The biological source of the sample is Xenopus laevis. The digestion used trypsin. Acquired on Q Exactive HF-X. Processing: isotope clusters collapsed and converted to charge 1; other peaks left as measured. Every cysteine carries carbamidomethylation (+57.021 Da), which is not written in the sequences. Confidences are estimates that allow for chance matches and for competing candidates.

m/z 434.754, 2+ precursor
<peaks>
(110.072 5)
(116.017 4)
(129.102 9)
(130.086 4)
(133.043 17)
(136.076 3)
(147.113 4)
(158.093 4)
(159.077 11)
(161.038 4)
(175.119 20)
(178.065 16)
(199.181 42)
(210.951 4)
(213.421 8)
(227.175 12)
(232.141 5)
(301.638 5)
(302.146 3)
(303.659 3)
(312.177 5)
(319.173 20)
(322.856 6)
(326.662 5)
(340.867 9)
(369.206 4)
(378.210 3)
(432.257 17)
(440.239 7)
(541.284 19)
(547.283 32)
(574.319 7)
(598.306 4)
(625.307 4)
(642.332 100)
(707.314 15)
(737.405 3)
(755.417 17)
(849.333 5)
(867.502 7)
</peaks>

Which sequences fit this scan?
LLTTQHR
Probability correct: 0.99

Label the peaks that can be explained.
110.07 -> immonium H | 158.09 -> y1-NH3 | 175.12 -> y1 | 199.18 -> a2 | 227.18 -> b2 | 312.18 -> y2 | 369.21 -> y6-H2O^2 | 378.21 -> y6^2 | 440.24 -> y3 | 541.28 -> y4 | 625.31 -> y5-NH3 | 642.33 -> y5 | 737.41 -> y6-H2O | 755.42 -> y6

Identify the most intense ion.
m/z 642.332 represents y5, namely the last 5 residues (TTQHR), charge 1+.

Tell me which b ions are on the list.
b2.

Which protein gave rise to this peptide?
Glypican-1 (XELAEV_18027873mg, A0A974CWA2), residues 99 to 105 (shared; other genes: 1).